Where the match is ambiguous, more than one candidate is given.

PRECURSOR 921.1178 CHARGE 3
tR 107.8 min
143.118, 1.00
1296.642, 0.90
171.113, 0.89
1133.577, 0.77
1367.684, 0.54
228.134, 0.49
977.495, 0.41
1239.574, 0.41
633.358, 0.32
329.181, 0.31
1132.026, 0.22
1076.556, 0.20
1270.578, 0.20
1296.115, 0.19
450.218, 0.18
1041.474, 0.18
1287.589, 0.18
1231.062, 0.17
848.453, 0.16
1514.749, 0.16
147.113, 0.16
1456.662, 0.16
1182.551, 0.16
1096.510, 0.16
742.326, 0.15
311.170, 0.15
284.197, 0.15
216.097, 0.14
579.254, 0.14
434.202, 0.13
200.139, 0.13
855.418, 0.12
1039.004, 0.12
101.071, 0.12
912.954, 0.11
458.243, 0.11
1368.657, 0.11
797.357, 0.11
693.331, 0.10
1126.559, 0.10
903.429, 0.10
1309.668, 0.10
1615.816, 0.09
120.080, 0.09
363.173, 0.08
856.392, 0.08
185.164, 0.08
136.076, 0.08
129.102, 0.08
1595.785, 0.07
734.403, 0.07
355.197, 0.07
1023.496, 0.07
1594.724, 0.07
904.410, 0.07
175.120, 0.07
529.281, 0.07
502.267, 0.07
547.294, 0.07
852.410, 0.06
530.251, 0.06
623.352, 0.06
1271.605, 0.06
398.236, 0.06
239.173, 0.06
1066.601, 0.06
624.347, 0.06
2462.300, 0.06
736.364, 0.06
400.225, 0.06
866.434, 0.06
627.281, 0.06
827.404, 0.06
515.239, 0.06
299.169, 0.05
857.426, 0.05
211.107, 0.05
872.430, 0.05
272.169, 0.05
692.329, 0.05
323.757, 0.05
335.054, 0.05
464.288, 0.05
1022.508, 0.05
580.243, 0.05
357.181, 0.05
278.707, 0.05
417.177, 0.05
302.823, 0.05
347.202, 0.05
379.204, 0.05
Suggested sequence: AVINTADLQLEHWTQGELYESTDK
Confidence: high, 99%
Also possible: none
Chemical formula: C121H185N31O43
Theoretical neutral mass: 2760.3243 Da
Precursor neutral mass: 2760.332 Da
Order not shown by the fragments: A1-V2, L8-E11, T14-Q15, G16-L18, Y19-E20, S21-D23
What each peak is:
  101.071 imm. Q
  129.102 y_1-H2O+
  136.076 imm. Y
  143.118 a_2+
  147.113 y_1+
  171.113 b_2+
  284.197 b_3+
  398.236 b_4+
  450.218 y_4+
  627.281 y_11-NH3++
  742.326 y_6+
  797.357 y_13++
  1039.004 y_17++
  1041.474 y_9+
  1096.510 y_18++
  1132.026 y_19++
  1182.551 y_20++
  1231.062 y_21-NH3++
  1239.574 y_21++
  1270.578 y_11+
  1296.115 y_22++
  1456.662 y_12+
Likely co-fragmented peptide: INTFAYGVENTPEFLK [z=2] - b_2+ 228.134, b_3+ 329.181, y_5+ 633.358, y_6+ 734.403, y_7+ 848.453, b_8+ 866.434, y_8+ 977.495, y_9+ 1076.556, y_10+ 1133.577, y_11+ 1296.642, y_12+ 1367.684, y_13+ 1514.749

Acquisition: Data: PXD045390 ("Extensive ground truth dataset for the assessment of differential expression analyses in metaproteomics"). Protease used: trypsin. Instrument: Orbitrap Exploris 480; fragmentation: HCD.